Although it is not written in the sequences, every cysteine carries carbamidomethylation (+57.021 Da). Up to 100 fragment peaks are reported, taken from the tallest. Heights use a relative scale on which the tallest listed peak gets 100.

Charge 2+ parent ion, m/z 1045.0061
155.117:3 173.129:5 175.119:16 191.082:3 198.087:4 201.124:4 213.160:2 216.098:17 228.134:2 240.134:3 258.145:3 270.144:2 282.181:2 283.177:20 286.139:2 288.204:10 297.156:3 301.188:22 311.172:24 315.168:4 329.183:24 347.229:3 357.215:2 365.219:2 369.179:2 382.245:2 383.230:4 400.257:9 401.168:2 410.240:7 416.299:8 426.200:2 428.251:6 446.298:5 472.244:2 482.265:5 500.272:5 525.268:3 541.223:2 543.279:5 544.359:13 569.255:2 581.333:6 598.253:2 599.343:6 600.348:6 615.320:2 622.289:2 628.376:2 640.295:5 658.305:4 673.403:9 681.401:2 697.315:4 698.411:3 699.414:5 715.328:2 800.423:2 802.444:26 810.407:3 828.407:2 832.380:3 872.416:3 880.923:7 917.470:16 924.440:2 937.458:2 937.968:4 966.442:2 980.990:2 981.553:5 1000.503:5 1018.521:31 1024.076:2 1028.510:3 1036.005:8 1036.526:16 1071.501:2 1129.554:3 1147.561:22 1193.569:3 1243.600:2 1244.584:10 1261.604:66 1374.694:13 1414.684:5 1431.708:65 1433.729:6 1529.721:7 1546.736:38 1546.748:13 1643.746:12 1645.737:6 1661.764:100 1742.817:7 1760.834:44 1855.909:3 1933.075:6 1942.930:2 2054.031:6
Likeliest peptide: AGSIVDDGLNETDEEQKLR
Chance of being right: 0.99
Mods: none
Calculated monoisotopic mass: 2087.9971 Da
Error: +0.3 ppm
Explained intensity: 80%
Backbone bonds with an ion: 16 of 18
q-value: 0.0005
Taxon: Streptomyces rimosus
Termini: one end was not made by the enzyme
Stretches of unproven order: A1-S3
Ion assignments: 173.129 [int SI-CO], 175.119 [y1], 198.087 [b3-H2O], 201.124 [int SI], 213.160 [int IV], 216.098 [b3], 228.134 [int LN], 240.134 [int GSI-H2O], 258.145 [int GSI], 286.139 [int DGL], 288.204 [y2], 301.188 [a4], 311.172 [b4-H2O], 329.183 [b4], 357.215 [int GSIV], 400.257 [a5], 401.168 [int DDGL], 410.240 [b5-H2O], 416.299 [y3], 428.251 [b5], 525.268 [b6-H2O], 543.279 [b6], 544.359 [y4], 640.295 [b7-H2O], 658.305 [b7], 673.403 [y5], 697.315 [b8-H2O], 715.328 [b8], 802.444 [y6], 810.407 [b9-H2O], 828.407 [b9], 872.416 [y15-NH3^2+], 880.923 [y15^2+], 917.470 [y7], 924.440 [b10-H2O], 937.458 [y16^2+], 937.968 [y16^2+ 13C], 1000.503 [y8-H2O], 1018.521 [y8], 1036.005 [prec-H2O^2+], 1071.501 [b11], 1129.554 [y9-H2O], 1147.561 [y9], 1243.600 [y10-H2O], 1244.584 [y10-NH3], 1261.604 [y10], 1374.694 [y11], 1414.684 [y12-NH3], 1431.708 [y12], 1529.721 [y13-NH3], 1546.736 [y13], 1643.746 [y14-H2O], 1661.764 [y14], 1742.817 [y15-H2O], 1760.834 [y15], 1855.909 [y16-H2O], 1942.930 [y17-H2O]

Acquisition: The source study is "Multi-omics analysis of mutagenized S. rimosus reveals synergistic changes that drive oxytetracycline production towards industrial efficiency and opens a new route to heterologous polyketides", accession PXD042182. Taxon: Streptomyces rimosus subsp. rimosus. Recorded for this sample: material: cells. Peptides were generated by digestion with trypsin. The peptides were measured on Q Exactive HF. These are deconvoluted peaks, so an ion of higher charge, the precursor included, can appear at its 1+ m/z.